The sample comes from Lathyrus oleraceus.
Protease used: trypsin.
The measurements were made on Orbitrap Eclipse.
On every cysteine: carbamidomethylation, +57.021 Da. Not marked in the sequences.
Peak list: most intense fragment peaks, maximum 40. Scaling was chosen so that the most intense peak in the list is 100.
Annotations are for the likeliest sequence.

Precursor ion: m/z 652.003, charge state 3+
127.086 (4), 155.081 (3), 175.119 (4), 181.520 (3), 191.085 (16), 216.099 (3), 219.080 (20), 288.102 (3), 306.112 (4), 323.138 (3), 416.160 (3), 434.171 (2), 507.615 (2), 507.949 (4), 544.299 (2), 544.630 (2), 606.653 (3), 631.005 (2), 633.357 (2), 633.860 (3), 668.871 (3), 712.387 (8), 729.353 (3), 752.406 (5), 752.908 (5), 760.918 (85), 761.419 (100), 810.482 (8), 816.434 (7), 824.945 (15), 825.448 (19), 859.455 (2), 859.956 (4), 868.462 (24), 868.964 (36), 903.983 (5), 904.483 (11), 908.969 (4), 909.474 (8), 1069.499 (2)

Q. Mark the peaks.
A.
175.12: y1
810.48: y7
633.36: y11^2
668.87: y12^2
712.39: y13^2
760.92: y14^2
824.95: y15^2
868.46: y16^2
903.98: y17^2
219.08: b2
306.11: b3
434.17: b4
752.41: y14-NH3^2
816.43: y15-NH3^2
859.46: y16-H2O^2
859.96: y16-NH3^2
155.08: b2-CH4SO
288.10: b3-H2O
416.16: b4-H2O
191.09: a2
216.10: internal SQ
633.86: y11^2 iso1
752.91: y14-NH3^2 iso1
761.42: y14^2 iso1
825.45: y15^2 iso1
868.96: y16^2 iso1

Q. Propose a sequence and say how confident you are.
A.
#1 M[Oxidation]ASQPSANNARPPTVQIR: almost certain, 99%